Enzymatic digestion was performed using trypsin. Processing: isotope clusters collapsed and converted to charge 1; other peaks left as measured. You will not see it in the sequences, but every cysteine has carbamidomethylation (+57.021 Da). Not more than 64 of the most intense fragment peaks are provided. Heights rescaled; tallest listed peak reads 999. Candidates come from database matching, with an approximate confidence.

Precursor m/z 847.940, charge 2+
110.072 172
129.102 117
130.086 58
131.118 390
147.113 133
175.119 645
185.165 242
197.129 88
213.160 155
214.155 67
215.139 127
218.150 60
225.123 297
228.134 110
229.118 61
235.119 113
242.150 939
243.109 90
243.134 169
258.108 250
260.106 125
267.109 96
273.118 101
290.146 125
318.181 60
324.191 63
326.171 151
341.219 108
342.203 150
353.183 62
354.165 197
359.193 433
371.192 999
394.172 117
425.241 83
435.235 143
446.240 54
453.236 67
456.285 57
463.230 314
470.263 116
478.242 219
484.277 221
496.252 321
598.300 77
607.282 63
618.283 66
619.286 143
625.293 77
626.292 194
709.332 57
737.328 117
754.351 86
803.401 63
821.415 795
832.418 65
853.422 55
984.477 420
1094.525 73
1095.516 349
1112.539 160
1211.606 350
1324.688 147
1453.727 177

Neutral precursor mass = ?
Using (m/z − 1.00728) × 2, the mass is 1693.865 Da.

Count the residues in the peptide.
Its length is 14 residues.

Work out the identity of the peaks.
147.113 [y1] | 359.193 [y3] | 496.252 [y4] | 625.293 [y5] | 821.415 [y7] | 984.477 [y8] | 1112.539 [y9] | 1211.606 [y10] | 1324.688 [y11] | 1453.727 [y12] | 242.150 [b2] | 371.192 [b3] | 484.277 [b4] | 129.102 [y1-H2O] | 130.086 [y1-NH3] | 478.242 [y4-H2O] | 607.282 [y5-H2O] | 803.401 [y7-H2O] | 1094.525 [y9-H2O] | 1095.516 [y9-NH3] | 225.123 [b2-NH3] | 353.183 [b3-H2O] | 354.165 [b3-NH3] | 214.155 [a2] | 456.285 [a4] | 185.165 [LV-CO internal] | 197.129 [PV internal] | 213.160 [LV internal] | 215.139 [EL-CO internal] | 228.134 [VQ internal] | 229.118 [VE internal] | 235.119 [HP internal] | 243.134 [EL internal] | 258.108 [QE internal] | 267.109 [EH internal] | 324.191 [ELV-H2O internal] | 326.171 [PVE internal] | 341.219 [LVQ internal] | 342.203 [ELV internal] | 463.230 [PVEH internal] | 470.263 [QELV internal] | 110.072 [imm H]

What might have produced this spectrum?
LQELVQYPVEHPDK
Estimated probability: 99%
Could also be: none in contention

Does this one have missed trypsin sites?
No site was missed.

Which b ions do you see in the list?
b2, b3 and b4.

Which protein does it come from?
vesicle-fusing ATPase (LOC118265900, A0A2H1V392, Spodoptera frugiperda), residues 488 to 501 (other genes whose proteins hold it: 1).